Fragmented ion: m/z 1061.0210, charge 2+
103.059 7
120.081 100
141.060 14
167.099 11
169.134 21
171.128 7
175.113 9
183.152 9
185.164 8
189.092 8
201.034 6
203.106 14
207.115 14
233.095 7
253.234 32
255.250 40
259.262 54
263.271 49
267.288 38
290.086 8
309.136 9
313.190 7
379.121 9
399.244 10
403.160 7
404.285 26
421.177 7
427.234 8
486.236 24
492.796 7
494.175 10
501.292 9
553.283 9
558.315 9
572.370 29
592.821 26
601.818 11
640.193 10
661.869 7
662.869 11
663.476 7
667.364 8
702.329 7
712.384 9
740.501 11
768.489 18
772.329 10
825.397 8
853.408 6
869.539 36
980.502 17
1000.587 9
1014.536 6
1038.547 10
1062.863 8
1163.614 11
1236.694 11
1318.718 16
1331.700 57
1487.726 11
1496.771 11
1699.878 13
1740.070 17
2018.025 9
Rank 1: [TMTpro]-VPAPVTMDSFFFGC[Carbamidomethyl]EL
Certainty: 99%
Calculated mass: 2120.0283 Da; Bond coverage: 8 of 15; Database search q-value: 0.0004; Source protein: Nucleoplasmin-3 (Npm3, A0A8C2M291); Protein positions: 28-43; Protein's organism: Cricetulus griseus; Specificity: one end was not made by the enzyme; Residues the ladder does not order: P2-A3, P4-V5, D8-F10, F12-G13, C14-L16
Annotated peaks:
| m/z | ion |
|---|---|
| 120.081 | imm(F) |
| 1331.700 | b10-H2O |
| 869.539 | b6 |
| 572.370 | b3 |
| 404.285 | b1 |
| 768.489 | b5 |
| 1496.771 | b11 |
| 740.501 | a5 |
| 772.329 | y6 |
| 1000.587 | b7 |
| 403.160 | y3-H2O |
| 421.177 | y3 |

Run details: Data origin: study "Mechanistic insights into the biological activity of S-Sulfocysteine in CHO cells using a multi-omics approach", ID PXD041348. The sample material stems from Cricetulus griseus. The proteins had been digested by trypsin. Acquisition was done on timsTOF Pro.